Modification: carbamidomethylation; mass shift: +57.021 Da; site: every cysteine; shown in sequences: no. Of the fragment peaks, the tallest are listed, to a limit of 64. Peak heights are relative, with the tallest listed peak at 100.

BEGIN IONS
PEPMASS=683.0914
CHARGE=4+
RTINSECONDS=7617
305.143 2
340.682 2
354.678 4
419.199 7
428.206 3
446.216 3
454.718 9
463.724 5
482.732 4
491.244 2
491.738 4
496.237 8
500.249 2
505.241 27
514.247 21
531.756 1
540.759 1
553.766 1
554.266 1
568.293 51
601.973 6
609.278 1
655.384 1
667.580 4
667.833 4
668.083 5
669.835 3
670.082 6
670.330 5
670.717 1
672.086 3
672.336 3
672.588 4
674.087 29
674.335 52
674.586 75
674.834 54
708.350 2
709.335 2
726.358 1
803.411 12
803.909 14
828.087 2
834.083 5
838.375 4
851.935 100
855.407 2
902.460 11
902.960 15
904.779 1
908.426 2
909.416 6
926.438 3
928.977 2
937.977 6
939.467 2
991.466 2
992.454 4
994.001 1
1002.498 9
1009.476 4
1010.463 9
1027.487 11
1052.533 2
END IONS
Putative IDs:
1) QTPHYVEATPPLWHSQSDFFTLK 90%
Elemental formula: C128H181N31O36 | Calculated monoisotopic mass: 2728.3286 Da | Explained intensity: 56% | From protein: Protein unc-13 homolog C (Unc13c, Q8K0T7) | Position in protein: 515-537 | Organism: Mus musculus | Observed mass: 2728.336 Da | Order not fixed by the main ion series: Q1-T2, P3-V6, P11-D18, F19-K23
Fragment assignments: [(305.143, "b5-H2O++"), (354.678, "b6-H2O++"), (419.199, "b7-H2O++"), (428.206, "b7++"), (446.216, "b4-H2O"), (454.718, "b8-H2O++"), (463.724, "b8++"), (505.241, "b9-H2O++"), (514.247, "b9++"), (553.766, "b10-H2O++"), (554.266, "b10-NH3++"), (568.293, "y14+++"), (601.973, "y15+++"), (609.278, "b5-H2O"), (655.384, "y5"), (708.350, "b6-H2O"), (709.335, "b6-NH3"), (726.358, "b6"), (803.411, "y13++"), (803.909, "y13++ iso1"), (834.083, "y21+++"), (838.375, "b7-NH3"), (851.935, "y14++"), (855.407, "b7"), (902.460, "y15++"), (902.960, "y15++ iso1"), (908.426, "b8-H2O"), (909.416, "b8-NH3"), (926.438, "b8"), (928.977, "y16-H2O++"), (937.977, "y16++"), (1002.498, "y17++"), (1009.476, "b9-H2O"), (1010.463, "b9-NH3"), (1027.487, "b9")]

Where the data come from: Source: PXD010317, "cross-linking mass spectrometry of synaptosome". The analysed material came from Mus musculus. Sample details: run type: fraction series; strain: C57BL/6; material: cerebellum; extract: synaptosome fraction; treatment: DSSO cross-linking; fraction: SCX fraction 18. The enzyme used for digestion was trypsin. These are CID spectra acquired on LTQ Orbitrap Elite.